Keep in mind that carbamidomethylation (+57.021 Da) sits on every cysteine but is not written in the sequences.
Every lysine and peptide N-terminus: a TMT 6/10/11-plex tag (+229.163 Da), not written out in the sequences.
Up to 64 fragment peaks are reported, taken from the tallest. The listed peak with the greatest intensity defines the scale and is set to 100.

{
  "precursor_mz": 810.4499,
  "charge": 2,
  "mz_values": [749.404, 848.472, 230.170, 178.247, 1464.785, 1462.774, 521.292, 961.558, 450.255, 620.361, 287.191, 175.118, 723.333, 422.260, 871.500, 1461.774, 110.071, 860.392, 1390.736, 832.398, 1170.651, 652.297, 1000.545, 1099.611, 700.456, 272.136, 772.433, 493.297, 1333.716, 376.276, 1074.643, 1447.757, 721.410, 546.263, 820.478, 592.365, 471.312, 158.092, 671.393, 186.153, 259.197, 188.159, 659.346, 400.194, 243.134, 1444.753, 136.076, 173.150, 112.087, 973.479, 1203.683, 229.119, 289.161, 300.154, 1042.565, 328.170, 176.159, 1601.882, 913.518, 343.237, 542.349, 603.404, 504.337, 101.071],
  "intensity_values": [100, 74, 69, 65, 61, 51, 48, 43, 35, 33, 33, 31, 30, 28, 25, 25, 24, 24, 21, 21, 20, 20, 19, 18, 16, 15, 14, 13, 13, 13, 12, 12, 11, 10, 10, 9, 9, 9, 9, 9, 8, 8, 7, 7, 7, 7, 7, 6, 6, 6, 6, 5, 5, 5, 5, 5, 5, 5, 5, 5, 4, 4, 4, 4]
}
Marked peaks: 175.118 (y1 +R); 289.161 (y2 +N); 546.263 (y4 +EQ); 659.346 (y5 +L); 772.433 (y6 +L); 871.500 (y7 +V); 1000.545 (y8 +E); 1099.611 (y9 +V); 1170.651 (y10 +A); 1333.716 (y11 +Y); 287.191 (b1 +G); 450.255 (b2 +Y); 521.292 (b3 +A); 620.361 (b4 +V); 749.404 (b5 +E); 848.472 (b6 +V); 961.558 (b7 +L); 1074.643 (b8 +L); 1203.683 (b9 +E); 158.092 (y1-NH3); 272.136 (y2-NH3); 400.194 (y3-NH3); 259.197 (a1); 422.260 (a2); 493.297 (a3); 592.365 (a4); 721.410 (a5); 820.478 (a6); 229.119 (int. VE); 243.134 (int. LE); 300.154 (int. AVE); 101.071 (Q immonium); 112.087 (R-NH3 immonium); 136.076 (Y immonium); 230.170 (whole tag)
Candidates, best first:
#1 GYAVEVLLEQNR (prob. 99%)
Formula: C69[13C]4H119N18[15N]O22
Monoisotopic mass: 1618.8882 Da
Precursor mass error: -1.8 ppm
Intensity explained: 61%
Backbone bonds with an ion: 11 of 11
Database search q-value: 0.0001
Order not shown by the fragments: none

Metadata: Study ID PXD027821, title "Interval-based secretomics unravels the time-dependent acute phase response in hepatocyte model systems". The sample derives from Homo sapiens. Protease: trypsin. Spectra were acquired on Q Exactive.